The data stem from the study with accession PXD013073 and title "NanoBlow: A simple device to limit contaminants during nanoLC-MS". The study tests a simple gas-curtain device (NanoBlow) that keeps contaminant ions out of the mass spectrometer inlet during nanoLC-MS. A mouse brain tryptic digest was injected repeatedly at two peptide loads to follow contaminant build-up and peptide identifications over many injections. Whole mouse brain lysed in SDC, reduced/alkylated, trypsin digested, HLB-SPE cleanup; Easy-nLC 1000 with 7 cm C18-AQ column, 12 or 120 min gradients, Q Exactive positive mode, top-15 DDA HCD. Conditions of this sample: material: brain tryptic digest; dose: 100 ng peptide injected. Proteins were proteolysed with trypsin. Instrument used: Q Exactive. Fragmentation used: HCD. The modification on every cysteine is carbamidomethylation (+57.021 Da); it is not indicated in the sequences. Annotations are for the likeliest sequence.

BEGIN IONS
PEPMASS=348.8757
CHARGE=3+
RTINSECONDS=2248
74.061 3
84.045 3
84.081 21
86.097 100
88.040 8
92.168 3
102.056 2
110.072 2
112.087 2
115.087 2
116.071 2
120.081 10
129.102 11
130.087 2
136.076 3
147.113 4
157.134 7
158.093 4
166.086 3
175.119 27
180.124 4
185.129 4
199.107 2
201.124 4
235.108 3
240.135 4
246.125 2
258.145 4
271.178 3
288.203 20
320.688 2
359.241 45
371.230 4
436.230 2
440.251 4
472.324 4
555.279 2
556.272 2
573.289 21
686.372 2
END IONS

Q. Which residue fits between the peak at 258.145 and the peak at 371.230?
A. The separation is 113.085, consistent with leucine or isoleucine (L/I) at residue mass 113.084.

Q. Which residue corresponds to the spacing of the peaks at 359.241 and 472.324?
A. The peaks are 113.083 apart, matching leucine or isoleucine (L/I) with residue mass 113.084.

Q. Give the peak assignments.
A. 175.119: y1, 288.203: y2, 359.241: y3, 180.124: y3 2+, 472.324: y4, 258.145: b2, 371.230: b3, 573.289: b5, 686.372: b6, 158.093: y1-NH3, 271.178: y2-NH3, 240.135: b2-H2O, 440.251: b4-H2O, 555.279: b5-H2O, 157.134: int(IA-CO), 185.129: int(IA), 201.124: int(LS), 84.045: Imm-E-H2O, 84.081: Imm-K-NH3, 86.097: Imm-L/I, 88.040: Imm-D, 102.056: Imm-E, 112.087: Imm-R-NH3

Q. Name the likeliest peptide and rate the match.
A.
1) KELSDIALR: confident

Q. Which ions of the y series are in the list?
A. y1, y2, y3 and y4.

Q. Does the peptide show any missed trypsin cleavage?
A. After K1; 1 in total.